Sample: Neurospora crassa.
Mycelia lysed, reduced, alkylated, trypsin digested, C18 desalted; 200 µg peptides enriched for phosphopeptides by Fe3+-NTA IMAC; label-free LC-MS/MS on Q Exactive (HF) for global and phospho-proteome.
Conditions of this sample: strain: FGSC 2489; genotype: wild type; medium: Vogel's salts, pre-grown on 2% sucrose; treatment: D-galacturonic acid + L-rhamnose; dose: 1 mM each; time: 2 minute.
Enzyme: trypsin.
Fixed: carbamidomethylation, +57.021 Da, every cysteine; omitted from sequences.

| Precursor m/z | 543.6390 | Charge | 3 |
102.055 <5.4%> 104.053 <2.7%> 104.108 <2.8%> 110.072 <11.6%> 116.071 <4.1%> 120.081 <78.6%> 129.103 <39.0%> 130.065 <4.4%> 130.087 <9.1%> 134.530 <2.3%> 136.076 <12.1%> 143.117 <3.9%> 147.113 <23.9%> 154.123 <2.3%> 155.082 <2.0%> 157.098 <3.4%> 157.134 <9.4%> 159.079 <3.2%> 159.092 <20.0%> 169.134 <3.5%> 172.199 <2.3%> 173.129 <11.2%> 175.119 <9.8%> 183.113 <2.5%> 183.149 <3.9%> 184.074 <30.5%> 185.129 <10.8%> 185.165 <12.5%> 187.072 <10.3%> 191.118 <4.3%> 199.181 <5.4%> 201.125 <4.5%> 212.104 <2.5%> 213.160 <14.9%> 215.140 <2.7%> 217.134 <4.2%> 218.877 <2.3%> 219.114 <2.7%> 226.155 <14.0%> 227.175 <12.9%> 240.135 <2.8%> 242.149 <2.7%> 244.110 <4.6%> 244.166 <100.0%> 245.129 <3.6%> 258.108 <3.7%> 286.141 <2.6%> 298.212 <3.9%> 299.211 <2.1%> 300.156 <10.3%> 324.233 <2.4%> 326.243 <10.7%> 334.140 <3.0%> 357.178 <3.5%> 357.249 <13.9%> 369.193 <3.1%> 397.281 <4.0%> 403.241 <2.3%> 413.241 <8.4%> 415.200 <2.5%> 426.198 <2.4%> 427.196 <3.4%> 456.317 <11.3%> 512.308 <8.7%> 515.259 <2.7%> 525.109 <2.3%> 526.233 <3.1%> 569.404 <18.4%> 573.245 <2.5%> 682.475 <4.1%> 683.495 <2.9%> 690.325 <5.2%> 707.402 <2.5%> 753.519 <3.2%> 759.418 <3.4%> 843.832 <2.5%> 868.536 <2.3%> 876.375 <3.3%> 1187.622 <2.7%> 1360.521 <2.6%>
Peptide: WGVEAFADALLVIPK
Chance of being right: 99%
Elemental formula: C79H121N17O20 | Monoisotopic mass: 1627.8974 Da | Bonds covered: 10 of 14 | From protein: T-complex protein 1 subunit zeta (NCU09709, Q7S2R7) | Species: Neurospora crassa
Identified fragments: 147.113 (y1 +K), 244.166 (y2 +P), 357.249 (y3 +I), 456.317 (y4 +V), 569.404 (y5 +L), 682.475 (y6 +L), 753.519 (y7 +A), 868.536 (y8 +D), 244.110 (b2 +WG), 690.325 (b6), 876.375 (b8 +AD), 129.103 (y1-H2O), 130.087 (y1-NH3), 226.155 (y2-H2O), 157.098 (int. GV), 157.134 (int. AL-CO), 185.129 (int. AL), 185.165 (int. LV-CO), 187.072 (int. AD), 191.118 (int. AF-CO), 199.181 (int. LL-CO), 213.160 (int. LV), 219.114 (int. AF), 227.175 (int. LL), 258.108 (int. ADA), 286.141 (int. GVE), 298.212 (int. ALL), 300.156 (int. VEA), 326.243 (int. LLV), 334.140 (int. FAD), 357.178 (int. GVEA), 397.281 (int. ALLV), 413.241 (int. DALL), 102.055 (Imm-E), 120.081 (Imm-F), 159.092 (Imm-W)